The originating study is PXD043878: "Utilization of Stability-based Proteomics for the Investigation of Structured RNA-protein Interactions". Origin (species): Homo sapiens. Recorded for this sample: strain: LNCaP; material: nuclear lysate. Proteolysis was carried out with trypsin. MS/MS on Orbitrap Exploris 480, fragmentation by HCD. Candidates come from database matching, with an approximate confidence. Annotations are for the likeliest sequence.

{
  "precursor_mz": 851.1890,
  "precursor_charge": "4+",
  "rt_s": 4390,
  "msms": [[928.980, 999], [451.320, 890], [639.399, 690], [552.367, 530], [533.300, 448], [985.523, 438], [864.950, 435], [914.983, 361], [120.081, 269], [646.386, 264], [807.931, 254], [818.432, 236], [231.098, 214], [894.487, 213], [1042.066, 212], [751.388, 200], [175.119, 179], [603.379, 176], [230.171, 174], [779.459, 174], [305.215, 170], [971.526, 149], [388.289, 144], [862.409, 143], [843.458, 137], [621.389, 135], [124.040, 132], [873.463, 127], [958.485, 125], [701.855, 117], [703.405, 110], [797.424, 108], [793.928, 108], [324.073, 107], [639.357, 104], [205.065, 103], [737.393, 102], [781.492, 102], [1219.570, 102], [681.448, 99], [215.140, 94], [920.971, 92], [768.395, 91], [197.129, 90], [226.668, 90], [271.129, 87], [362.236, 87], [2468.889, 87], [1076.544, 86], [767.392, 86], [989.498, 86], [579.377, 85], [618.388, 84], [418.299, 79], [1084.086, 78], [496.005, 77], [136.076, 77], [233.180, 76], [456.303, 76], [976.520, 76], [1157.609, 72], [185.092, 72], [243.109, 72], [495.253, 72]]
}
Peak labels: y1 +K[TMTpro] at 451.320; y2 +T at 552.367; y3 +S at 639.399; y5 +GM[Oxidation] at 843.458; y6 +D at 958.485; b1 +[TMTpro]-G at 362.236; b3 +GN at 533.300; b4 +I at 646.386; b5 +G at 703.405; b6 +D at 818.432; b9 +GGG at 989.498; b13²⁺ at 701.855; b14²⁺ +V at 751.388; b15²⁺ +I at 807.931; b16²⁺ +N at 864.950; b17²⁺ +Q at 928.980; b18²⁺ +I at 985.523; b19²⁺ +L at 1042.066; y3-H2O at 621.389; y5-CH4SO at 779.459; y6-CH4SO at 894.487; b18-H2O²⁺ at 976.520; b20-NH3²⁺ at 1084.086; a4 at 618.388; internal LT-H2O at 197.129; internal GM[Oxidation] at 205.065; internal LT at 215.140; internal TE at 231.098; internal NQ at 243.109; whole tag at 305.215
Potential peptides: {"[TMTpro]-GGNIGDGGGAADRVINQILTEMDGM[Oxidation]STK[TMTpro]": "confident"}
Precursor error: +1.7 ppm | Share of listed intensity explained: 66% | Backbone bonds with an ion: 18 of 27 | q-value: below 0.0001 | Protein: Transitional endoplasmic reticulum ATPase (VCP, P55072) | Residues: 587-614 | Organism: Homo sapiens | Stretches of unproven order: G2-N3, A10-R13, T20-M22, G24-M25